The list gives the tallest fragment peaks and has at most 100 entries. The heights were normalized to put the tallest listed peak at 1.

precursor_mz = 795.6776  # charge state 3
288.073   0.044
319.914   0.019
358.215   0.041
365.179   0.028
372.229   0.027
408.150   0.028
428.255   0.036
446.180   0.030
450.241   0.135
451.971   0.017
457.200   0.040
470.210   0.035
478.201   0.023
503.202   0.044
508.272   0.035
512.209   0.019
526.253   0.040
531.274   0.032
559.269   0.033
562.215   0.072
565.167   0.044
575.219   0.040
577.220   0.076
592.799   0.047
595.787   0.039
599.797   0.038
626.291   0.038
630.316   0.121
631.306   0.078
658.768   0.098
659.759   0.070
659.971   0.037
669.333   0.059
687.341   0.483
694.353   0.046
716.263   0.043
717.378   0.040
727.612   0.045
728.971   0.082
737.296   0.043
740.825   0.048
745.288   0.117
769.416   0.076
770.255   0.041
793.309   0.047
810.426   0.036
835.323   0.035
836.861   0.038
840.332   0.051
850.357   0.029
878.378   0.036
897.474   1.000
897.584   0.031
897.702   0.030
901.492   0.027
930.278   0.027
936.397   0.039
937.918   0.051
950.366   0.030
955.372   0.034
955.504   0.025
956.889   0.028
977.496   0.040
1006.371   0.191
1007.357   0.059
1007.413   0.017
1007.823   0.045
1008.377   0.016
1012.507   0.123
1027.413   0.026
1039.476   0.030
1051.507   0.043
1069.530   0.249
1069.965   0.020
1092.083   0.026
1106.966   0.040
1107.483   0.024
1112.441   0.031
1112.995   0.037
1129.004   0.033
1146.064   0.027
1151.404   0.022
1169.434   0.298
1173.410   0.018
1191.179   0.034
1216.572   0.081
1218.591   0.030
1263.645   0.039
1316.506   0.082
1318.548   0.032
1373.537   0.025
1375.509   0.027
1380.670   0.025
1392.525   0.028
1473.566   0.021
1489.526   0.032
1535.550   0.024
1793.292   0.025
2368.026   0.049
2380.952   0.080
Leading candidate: RC[+57.0215]ELC[+57.0215]DDGYFGDPLGSN[+0.9840]GPVR
Confidence: very likely, 90%
Also possible: nothing close
PTMs: carbamidomethylation on C2, carbamidomethylation on C5 and deamidation on N17
Error: -2.2 ppm
Share of listed intensity explained: 50%
Backbone bonds with an ion: 11 of 20
Protein match: Laminin subunit gamma-1 (Lamc1, P02468)
Species: Mus musculus
Precursor neutral mass: 2384.011 Da
Order taken from the database: R1-E3, C5-G8, S16-N17, G18-R21
Peak labels: 428.255 = y4; 630.316 = y6; 687.341 = y7; 897.474 = y9; 1012.507 = y10; 1069.530 = y11; 1216.572 = y12; 446.180 = b3; 559.269 = b4; 1006.371 = b8; 1169.434 = b9; 1316.506 = b10; 658.768 = b10^2; 1373.537 = b11; 793.309 = b13^2; 526.253 = y5-17; 669.333 = y7-18; 1051.507 = y11-18; 599.797 = y12-18^2; 1151.404 = b9-18; 531.274 = a4

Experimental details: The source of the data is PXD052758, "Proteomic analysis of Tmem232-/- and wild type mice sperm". Biological source: Mus musculus. The sample: material: sperm from caudal epididymis; time: 8 weeks old; multiplexed genotypes: Tmem232 knockout and wild type. Cleaved with trypsin. The mass spectrometer used for acquisition was timsTOF Pro. Where isotope peaks gave a fragment's charge, it was converted to its singly charged m/z.